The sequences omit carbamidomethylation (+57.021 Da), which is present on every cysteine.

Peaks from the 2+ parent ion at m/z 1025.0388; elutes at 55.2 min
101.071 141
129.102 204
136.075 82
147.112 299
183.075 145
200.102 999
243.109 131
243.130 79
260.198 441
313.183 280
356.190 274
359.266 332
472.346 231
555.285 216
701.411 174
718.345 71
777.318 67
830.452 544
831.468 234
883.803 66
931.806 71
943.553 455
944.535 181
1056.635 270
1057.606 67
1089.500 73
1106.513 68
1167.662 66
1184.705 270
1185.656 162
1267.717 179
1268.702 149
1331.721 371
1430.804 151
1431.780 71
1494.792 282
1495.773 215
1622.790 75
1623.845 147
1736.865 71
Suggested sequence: AQLNQYM[Oxidation]QLIENDIVLK 0.99
Elemental formula: C90H149N23O29S
Monoisotopic mass: 2048.0612 Da
Matched intensity: 80%
Protein match: NADH dehydrogenase (ahpF, P42974)
Protein positions: 9-25
Order not shown by the fragments: A1-Q2, N4-Q5, N12-D13
Fragment assignments:
147.112  y1
260.198  y2
359.266  y3
472.346  y4
701.411  y6
830.452  y7
943.553  y8
1056.635  y9
1184.705  y10
1331.721  y11
1494.792  y12
1736.865  y14
200.102  b2
313.183  b3
555.285  b5
718.345  b6
1106.513  b9
129.102  y1-H2O
1167.662  y10-NH3
1267.717  y11-CH4SO
183.075  b2-NH3
1089.500  b9-NH3
243.109  NQ internal
243.130  IE internal
356.190  QLN internal
101.071  Q immonium
136.075  Y immonium

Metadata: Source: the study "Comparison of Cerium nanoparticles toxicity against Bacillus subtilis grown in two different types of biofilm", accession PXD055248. Taxon: Bacillus subtilis. Proteins were digested with trypsin. Data acquired on Q Exactive.